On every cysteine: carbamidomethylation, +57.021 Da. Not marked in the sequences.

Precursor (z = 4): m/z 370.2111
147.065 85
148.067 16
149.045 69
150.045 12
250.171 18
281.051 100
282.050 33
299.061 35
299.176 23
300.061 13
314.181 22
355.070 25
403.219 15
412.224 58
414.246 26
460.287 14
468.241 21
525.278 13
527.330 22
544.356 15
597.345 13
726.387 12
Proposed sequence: LRGSIQPEHTLAR
ID confidence: low
Runners-up: LRGSLQPEHTLAR (low)
The sequence fits with Ile and with Leu.
Measured neutral mass: 1476.815 Da
Fragment assignments (first sequence): y(7)^2 at 412.224, b(4) at 414.246, y(5)^2 at 299.176, b(5) at 527.330, IQPE internal at 468.241, y(7)-H2O^2 at 403.219, y(4) at 460.287, y(5) at 597.345, y(6) at 726.387

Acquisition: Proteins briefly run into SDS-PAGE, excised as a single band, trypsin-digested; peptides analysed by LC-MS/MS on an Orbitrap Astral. Conditions of this sample: material: biological traces on historical clothing; extract: SDS-PAGE single band, trypsin digest. The enzyme used for digestion was trypsin. Acquisition instrument: Orbitrap Astral.